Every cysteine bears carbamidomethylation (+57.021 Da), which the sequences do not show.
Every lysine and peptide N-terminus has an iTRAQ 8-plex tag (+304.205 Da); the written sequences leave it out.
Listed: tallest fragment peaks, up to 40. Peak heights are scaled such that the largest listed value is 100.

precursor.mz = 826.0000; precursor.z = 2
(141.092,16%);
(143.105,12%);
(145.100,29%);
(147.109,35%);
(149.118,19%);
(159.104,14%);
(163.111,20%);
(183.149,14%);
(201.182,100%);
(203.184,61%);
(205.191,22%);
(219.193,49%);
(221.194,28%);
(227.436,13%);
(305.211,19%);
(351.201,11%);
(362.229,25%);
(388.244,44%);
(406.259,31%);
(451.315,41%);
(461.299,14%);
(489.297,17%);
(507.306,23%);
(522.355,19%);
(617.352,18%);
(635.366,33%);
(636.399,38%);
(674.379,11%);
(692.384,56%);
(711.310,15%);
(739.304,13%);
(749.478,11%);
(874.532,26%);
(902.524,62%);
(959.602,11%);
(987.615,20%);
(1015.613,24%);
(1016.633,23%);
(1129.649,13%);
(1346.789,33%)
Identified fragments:
- 451.315: y1
- 522.355: y2
- 636.399: y3
- 749.478: y4
- 959.602: y6
- 1016.633: y7
- 406.259: b1
- 507.306: b2
- 635.366: b3
- 692.384: b4
- 902.524: b6
- 1015.613: b7
- 1129.649: b8
- 489.297: b2-H2O
- 617.352: b3-H2O
- 674.379: b4-H2O
- 874.532: a6
- 987.615: a7
- 305.211: cleaved tag
Peptide call: TTQGPLINAK
Reliability: 99%
PTMs: only the fixed ones
Formula: C59[13C]14H127N19[15N]2O21
Calculated mass: 1649.9926 Da
Precursor error: -4.3 ppm
Intensity explained: 46%
Backbone bonds with an ion: 8 of 9
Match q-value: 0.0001
Stretches of unproven order: P5-L6

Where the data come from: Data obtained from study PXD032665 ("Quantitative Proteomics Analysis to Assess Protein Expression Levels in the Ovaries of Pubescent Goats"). The specimen is from Capra hircus. Digestion: trypsin. Spectrometer: Q Exactive HF.